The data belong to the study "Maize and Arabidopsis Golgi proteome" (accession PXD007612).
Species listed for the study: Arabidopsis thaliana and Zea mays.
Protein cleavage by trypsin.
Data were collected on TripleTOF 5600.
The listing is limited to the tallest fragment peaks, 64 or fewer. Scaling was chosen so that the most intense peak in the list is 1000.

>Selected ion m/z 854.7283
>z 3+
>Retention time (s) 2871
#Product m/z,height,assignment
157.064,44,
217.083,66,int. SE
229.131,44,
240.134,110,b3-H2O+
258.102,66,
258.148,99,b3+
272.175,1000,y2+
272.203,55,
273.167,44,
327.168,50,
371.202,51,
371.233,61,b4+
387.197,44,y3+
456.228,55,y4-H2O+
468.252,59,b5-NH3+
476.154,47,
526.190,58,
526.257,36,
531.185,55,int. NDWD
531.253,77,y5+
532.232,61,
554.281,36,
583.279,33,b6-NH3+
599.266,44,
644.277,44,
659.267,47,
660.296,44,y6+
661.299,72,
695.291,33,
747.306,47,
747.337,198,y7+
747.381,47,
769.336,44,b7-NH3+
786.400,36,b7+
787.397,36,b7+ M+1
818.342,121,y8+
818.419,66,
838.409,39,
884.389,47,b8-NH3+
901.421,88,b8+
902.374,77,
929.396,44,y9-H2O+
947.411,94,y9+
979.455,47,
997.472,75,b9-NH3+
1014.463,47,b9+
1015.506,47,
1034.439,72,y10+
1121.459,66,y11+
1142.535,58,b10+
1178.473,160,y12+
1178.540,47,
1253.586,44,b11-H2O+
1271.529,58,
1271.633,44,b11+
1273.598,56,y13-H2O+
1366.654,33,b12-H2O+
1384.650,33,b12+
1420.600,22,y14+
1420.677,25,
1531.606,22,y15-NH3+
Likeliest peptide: GSLLNDWDIQEIGSSEASEGSDPR
Estimated confidence: 99%
Mass error: +4.4 ppm | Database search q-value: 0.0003 | Protein: Protein CASP (LOC103625954, A0A1D6GJK5) | Location: 486-509 | Stretches of unproven order: G1-L3, N5-W7, G20-S21, P23-R24